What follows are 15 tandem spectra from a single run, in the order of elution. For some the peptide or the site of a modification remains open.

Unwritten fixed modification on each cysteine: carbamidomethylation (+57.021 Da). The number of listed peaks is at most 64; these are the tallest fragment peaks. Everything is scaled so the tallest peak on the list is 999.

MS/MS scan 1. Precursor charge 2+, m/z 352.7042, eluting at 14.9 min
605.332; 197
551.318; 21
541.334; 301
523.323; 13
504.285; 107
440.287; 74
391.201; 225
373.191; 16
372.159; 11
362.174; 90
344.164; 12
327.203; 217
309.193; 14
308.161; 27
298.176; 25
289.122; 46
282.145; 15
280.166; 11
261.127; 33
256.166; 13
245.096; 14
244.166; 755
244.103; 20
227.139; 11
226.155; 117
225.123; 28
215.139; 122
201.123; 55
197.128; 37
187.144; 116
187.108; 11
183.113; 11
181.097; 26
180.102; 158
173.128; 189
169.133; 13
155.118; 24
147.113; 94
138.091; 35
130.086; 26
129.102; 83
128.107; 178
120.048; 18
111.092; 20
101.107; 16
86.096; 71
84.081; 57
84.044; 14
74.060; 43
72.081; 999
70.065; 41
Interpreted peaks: -
ID: no peptide assigned

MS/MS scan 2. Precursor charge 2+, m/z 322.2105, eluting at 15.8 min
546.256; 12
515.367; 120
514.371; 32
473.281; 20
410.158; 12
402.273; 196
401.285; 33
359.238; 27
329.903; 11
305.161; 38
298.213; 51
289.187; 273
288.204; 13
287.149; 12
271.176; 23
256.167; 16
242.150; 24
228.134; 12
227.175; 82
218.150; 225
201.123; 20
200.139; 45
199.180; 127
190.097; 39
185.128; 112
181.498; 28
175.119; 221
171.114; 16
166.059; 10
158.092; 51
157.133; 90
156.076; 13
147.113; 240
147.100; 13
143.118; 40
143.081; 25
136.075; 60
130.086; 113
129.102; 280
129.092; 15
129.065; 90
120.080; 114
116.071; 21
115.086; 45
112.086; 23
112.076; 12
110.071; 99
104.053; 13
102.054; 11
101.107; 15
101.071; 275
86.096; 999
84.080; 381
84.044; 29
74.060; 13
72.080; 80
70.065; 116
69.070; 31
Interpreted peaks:
147.113	y_1 +K
218.150	y_2 +A
289.187	y_3 +A
402.273	y_4 +I
129.065	b_2 +GA
242.150	b_3 +I
129.102	y_1-H2O
130.086	y_1-NH3
200.139	y_2-H2O
201.123	y_2-NH3
271.176	y_3-H2O
101.071	a_2
115.086	int AA-CO
143.081	int AA
157.133	int AI-CO
185.128	int AI
199.180	int II-CO
227.175	int II
256.167	int IAA
298.213	int AII
84.080	imm K-NH3
86.096	imm L/I
101.107	imm K
ID: GAIIAAK
Assignment confidence: likely

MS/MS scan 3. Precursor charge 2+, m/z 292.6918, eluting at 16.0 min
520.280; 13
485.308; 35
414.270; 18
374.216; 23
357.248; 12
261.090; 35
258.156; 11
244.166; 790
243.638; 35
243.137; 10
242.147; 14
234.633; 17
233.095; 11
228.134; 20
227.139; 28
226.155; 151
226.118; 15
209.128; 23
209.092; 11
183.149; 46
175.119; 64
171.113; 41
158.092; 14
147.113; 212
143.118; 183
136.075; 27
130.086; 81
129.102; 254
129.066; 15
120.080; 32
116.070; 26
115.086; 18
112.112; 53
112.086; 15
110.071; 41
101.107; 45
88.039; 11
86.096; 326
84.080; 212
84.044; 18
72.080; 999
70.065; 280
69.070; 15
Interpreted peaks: -
ID: no confident match

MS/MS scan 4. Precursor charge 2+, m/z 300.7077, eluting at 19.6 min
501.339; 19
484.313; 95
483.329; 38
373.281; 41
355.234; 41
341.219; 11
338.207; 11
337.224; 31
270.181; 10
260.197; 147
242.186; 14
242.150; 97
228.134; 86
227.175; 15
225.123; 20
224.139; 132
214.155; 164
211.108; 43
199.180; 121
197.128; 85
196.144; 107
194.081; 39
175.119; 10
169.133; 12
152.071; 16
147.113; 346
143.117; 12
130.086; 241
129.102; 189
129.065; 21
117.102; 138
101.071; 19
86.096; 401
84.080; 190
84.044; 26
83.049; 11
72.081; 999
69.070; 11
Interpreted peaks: -
ID: not identified

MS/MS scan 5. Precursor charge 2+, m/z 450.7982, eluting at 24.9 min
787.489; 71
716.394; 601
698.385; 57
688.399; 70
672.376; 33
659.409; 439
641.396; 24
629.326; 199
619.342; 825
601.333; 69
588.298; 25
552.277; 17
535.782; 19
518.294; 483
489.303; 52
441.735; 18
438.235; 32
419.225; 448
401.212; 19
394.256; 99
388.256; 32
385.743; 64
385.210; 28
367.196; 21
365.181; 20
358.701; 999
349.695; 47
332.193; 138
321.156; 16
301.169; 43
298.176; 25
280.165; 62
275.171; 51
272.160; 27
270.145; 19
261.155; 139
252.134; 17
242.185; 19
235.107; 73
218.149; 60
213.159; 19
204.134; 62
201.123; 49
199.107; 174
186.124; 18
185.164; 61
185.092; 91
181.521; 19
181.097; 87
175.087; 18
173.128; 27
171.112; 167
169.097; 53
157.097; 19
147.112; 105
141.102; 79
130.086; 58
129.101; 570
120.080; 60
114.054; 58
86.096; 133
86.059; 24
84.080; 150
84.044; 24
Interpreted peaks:
147.112	y_1 +K
218.149	y_2 +A
275.171	y_3 +G
388.256	y_4 +L
489.303	y_5 +T
659.409	y_7 +GL
394.256	y_8²⁺ +K
242.185	b_2 +LK
129.101	y_1-H2O
130.086	y_1-NH3
201.123	y_2-NH3
641.396	y_7-H2O
385.743	y_8-NH3²⁺
84.080	imm K-NH3
86.096	imm L/I
ID: LKGLTLGAK
Assignment confidence: probable

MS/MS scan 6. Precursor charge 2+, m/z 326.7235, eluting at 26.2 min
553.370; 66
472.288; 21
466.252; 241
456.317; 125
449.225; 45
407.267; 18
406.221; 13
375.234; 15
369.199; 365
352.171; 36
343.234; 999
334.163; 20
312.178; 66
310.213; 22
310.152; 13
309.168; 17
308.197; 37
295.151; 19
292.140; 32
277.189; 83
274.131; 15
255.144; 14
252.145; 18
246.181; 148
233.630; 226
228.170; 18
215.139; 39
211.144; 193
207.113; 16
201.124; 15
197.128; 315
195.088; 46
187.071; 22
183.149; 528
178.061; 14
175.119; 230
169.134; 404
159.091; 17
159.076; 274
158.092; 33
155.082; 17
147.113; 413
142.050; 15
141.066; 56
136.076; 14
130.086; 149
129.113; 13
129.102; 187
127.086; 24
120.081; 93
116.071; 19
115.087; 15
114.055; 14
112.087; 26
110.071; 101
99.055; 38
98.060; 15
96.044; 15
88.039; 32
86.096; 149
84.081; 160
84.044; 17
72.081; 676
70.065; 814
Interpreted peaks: -
ID: not identified

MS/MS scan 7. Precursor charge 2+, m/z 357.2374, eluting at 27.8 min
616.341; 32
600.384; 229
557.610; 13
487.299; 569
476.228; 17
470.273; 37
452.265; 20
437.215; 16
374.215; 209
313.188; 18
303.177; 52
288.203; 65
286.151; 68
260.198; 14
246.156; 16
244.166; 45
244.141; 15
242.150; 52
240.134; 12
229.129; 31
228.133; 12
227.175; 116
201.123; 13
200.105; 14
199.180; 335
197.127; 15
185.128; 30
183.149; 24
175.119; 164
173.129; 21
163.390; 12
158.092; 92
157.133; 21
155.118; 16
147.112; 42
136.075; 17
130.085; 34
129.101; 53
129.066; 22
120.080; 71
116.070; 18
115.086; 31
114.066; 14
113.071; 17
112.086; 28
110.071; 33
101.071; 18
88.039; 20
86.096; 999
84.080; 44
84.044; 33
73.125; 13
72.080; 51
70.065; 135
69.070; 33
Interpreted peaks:
175.119	y_1 +R
246.156	y_2 +A
303.177	y_3 +G
374.215	y_4 +A
487.299	y_5 +L
600.384	y_6 +L
227.175	b_2 +IL
158.092	y_1-NH3
229.129	y_2-NH3
286.151	y_3-NH3
470.273	y_5-NH3
199.180	a_2
101.071	int AG-CO
129.066	int AG
157.133	int LA-CO
185.128	int LA
200.105	int AGA
242.150	int LAG
313.188	int LAGA
86.096	imm L/I
112.086	imm R-NH3
ID: ILLAGAR
Assignment confidence: possible
Other possibilities: LLLAGAR (possible)
Leucine and isoleucine cannot be told apart here.

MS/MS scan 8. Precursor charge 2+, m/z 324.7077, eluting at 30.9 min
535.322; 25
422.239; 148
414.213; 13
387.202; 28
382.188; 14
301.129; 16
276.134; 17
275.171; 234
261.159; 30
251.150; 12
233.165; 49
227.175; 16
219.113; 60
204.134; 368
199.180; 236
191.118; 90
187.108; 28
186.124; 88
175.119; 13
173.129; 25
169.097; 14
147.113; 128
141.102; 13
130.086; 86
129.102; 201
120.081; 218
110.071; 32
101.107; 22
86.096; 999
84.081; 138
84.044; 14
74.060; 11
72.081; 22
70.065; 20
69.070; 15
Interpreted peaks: -
ID: none found

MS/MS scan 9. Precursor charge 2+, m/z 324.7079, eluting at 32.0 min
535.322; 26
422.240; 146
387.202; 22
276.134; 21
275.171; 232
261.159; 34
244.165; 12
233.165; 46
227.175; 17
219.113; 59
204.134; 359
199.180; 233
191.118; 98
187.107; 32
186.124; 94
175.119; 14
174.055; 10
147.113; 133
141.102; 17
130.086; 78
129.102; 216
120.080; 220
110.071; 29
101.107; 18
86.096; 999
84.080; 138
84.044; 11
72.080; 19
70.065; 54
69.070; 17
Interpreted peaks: -
ID: no peptide assigned

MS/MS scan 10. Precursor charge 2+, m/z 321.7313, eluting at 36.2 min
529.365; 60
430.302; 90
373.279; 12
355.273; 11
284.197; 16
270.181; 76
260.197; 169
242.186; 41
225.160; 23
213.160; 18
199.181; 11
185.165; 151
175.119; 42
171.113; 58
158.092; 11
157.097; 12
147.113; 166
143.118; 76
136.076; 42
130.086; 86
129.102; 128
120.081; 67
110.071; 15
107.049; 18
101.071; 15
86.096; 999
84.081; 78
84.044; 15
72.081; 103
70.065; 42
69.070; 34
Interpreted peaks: -
ID: no reliable match

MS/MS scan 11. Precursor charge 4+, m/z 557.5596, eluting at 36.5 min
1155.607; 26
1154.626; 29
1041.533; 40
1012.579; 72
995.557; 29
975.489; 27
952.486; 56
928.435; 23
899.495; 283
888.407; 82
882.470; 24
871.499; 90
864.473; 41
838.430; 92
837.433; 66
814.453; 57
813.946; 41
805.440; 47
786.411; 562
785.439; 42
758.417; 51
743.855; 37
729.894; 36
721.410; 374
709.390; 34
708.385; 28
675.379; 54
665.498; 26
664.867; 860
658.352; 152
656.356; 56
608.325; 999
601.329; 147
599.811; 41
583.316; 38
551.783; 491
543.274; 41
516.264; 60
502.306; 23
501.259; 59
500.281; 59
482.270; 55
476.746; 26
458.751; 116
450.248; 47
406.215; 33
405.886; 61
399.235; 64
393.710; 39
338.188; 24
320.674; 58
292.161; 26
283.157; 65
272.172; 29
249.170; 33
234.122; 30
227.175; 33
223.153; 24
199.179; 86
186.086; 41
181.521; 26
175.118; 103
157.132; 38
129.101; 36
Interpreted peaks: -
ID: no peptide assigned

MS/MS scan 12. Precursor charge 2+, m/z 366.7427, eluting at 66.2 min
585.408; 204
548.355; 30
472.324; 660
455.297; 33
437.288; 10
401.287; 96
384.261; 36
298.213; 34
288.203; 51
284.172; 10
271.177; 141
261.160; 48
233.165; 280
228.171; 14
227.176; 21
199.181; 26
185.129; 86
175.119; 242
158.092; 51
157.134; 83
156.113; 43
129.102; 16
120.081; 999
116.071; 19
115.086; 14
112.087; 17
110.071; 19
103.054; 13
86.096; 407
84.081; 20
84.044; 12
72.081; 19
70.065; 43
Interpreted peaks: -
ID: unassigned

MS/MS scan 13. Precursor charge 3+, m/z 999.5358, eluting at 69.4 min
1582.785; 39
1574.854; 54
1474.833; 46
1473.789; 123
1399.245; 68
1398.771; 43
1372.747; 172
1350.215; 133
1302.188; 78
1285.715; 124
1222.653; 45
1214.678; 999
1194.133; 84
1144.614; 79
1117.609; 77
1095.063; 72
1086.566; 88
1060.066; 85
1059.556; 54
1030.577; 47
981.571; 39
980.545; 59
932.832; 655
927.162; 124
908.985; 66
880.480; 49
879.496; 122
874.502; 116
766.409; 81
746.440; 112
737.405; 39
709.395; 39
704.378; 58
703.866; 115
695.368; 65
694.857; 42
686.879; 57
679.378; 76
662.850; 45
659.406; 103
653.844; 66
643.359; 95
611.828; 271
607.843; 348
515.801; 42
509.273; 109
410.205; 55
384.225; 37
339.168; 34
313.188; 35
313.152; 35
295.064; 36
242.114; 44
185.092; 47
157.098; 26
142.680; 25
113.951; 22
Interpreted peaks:
1285.715	y_12
643.359	y_12²⁺
703.866	b_14²⁺
679.378	y_6-H2O
1194.133	y_23-H2O²⁺
1222.653	y_24-H2O²⁺
1117.609	b_11-CH4SO
694.857	b_14-H2O²⁺
ID: NIPPLGQGM[Oxidation]RTGPAAYAPLPPSPPQTVPR
Assignment confidence: unlikely
Other possibilities: PSSPRPTPPPLPRPMSPIRTGKEIMEK (unlikely)
More than one peptide fits the precursor and some of the fragments.

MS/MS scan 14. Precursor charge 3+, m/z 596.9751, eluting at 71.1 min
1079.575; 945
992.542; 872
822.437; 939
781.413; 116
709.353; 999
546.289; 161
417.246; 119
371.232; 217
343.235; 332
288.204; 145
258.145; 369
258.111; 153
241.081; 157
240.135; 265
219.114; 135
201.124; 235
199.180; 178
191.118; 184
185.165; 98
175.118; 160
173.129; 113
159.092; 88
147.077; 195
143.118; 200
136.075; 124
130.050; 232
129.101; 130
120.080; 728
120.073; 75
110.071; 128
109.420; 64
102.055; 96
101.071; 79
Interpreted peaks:
175.118	y_1 +R
288.204	y_2 +I
417.246	y_3 +E
546.289	y_4 +E
129.101	b_2²⁺ +KK
102.055	imm E
110.071	imm H
ID: KKNASHMSM[Oxidation]LVEEIR
Assignment confidence: possible
Other possibilities: KKNASHM[Oxidation]SMLVEEIR (unlikely)
The site of the modification is ambiguous.

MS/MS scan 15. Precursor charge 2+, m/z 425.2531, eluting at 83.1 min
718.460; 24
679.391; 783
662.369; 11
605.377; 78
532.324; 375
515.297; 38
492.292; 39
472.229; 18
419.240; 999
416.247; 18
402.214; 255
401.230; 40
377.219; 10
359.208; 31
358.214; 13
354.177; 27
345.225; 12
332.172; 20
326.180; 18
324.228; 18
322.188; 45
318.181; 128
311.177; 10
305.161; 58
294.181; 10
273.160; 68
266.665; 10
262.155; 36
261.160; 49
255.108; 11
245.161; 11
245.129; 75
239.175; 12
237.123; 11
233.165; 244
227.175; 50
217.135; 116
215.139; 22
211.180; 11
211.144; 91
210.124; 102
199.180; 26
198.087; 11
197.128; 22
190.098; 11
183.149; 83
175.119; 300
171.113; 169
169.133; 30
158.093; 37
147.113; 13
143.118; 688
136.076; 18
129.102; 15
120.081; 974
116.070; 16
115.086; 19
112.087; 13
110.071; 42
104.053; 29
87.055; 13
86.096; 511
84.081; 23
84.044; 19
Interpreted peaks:
175.119	y_1 +R
322.188	y_2 +F
419.240	y_3 +P
532.324	y_4 +L
266.665	y_4²⁺
679.391	y_5 +F
171.113	b_2 +GL
318.181	b_3 +F
158.093	y_1-NH3
305.161	y_2-NH3
401.230	y_3-H2O
402.214	y_3-NH3
515.297	y_4-NH3
662.369	y_5-NH3
143.118	a_2
416.247	parent-H2O²⁺
183.149	int LP-CO
211.144	int LP
217.135	int PF-CO
233.165	int LF-CO
245.129	int PF
261.160	int LF
358.214	int FLP
86.096	imm L/I
112.087	imm R-NH3
120.081	imm F
ID: GLFLPFR
Assignment confidence: probable

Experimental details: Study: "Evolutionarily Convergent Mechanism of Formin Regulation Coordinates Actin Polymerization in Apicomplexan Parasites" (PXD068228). Sampled organism(s): Toxoplasma gondii ME49. Experimental condition: strain: ME49; extract: in-gel tryptic digest. Proteins were digested with trypsin. Instrument: Orbitrap Eclipse.